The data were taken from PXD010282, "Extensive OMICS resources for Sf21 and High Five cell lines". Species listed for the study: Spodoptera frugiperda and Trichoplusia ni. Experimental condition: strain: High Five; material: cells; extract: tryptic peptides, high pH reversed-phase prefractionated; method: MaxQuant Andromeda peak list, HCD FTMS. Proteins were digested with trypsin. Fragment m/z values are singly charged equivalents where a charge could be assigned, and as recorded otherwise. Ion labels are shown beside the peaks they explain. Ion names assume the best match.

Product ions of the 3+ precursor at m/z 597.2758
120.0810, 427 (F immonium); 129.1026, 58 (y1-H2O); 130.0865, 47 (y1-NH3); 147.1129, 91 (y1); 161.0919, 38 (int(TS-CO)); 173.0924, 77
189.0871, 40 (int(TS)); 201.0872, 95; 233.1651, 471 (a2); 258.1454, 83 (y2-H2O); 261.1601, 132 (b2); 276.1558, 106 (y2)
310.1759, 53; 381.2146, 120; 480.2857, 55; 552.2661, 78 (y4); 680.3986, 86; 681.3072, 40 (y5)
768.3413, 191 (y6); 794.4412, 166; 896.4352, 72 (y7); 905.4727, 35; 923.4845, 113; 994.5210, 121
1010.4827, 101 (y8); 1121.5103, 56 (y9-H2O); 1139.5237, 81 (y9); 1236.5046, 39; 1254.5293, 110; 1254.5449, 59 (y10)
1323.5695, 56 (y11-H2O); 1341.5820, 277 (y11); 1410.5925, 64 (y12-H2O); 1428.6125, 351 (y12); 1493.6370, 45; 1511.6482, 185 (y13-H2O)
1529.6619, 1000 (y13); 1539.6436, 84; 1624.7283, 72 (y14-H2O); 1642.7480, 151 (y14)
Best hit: FLTSSDENKSEFEEK
How sure: 0.99
Theoretical neutral mass: 1788.8054 Da
Mass error: +0.1 ppm
Bond coverage: 13 of 14
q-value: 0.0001
Protein match: E3 UFM1-protein ligase 1 homolog (LOC113497894, A0A7E5VYR9)
Location: 732-746
Neutral mass: 1788.806 Da
Stretches of unproven order: F12-E13